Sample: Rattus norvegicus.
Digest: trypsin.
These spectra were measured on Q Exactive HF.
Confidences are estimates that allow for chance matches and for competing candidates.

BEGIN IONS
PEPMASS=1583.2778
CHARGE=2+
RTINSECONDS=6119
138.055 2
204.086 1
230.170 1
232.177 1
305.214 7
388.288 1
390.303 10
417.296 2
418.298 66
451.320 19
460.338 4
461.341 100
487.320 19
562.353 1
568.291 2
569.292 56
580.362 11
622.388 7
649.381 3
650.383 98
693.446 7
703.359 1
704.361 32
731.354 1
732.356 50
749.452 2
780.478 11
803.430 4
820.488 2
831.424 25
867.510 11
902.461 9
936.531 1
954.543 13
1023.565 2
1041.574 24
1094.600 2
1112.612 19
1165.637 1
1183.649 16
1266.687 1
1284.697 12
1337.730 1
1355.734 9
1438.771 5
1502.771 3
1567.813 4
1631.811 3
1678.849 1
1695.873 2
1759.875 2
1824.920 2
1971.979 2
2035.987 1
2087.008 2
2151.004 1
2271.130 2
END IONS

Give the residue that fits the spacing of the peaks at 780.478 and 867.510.
The match is serine (S): gap 87.032, residue mass 87.032.

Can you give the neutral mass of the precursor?
3164.541 Da, calculated as (m/z − 1.00728) × 2.

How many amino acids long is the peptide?
The peptide has 23 residues.

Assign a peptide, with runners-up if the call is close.
#1 (tmtpro)-LC(triox)YVALDFEQEM(ox)ATAASSSSLEK(tmtpro)	0.90

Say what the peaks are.
451.32 is y1 | 580.36 is y2 | 693.45 is y3 | 780.48 is y4 | 867.51 is y5 | 954.54 is y6 | 1041.57 is y7 | 1112.61 is y8 | 1183.65 is y9 | 1284.70 is y10 | 1355.73 is y11 | 1502.77 is y12 | 1631.81 is y13 | 1759.88 is y14 | 2035.99 is y16 | 2151.00 is y17 | 418.30 is b1 | 569.29 is b2 | 732.36 is b3 | 831.42 is b4 | 902.46 is b5 | 562.35 is y2-H2O | 936.53 is y6-H2O | 1023.57 is y7-H2O | 1094.60 is y8-H2O | 1165.64 is y9-H2O | 1266.69 is y10-H2O | 1337.73 is y11-H2O | 1438.77 is y12-CH4SO | 1567.81 is y13-CH4SO | 1695.87 is y14-CH4SO | 1824.92 is y15-CH4SO | 1971.98 is y16-CH4SO | 2087.01 is y17-CH4SO | 2271.13 is y19-CH4SO | 390.30 is a1 | 704.36 is a3 | 803.43 is a4 | 305.21 is intact tag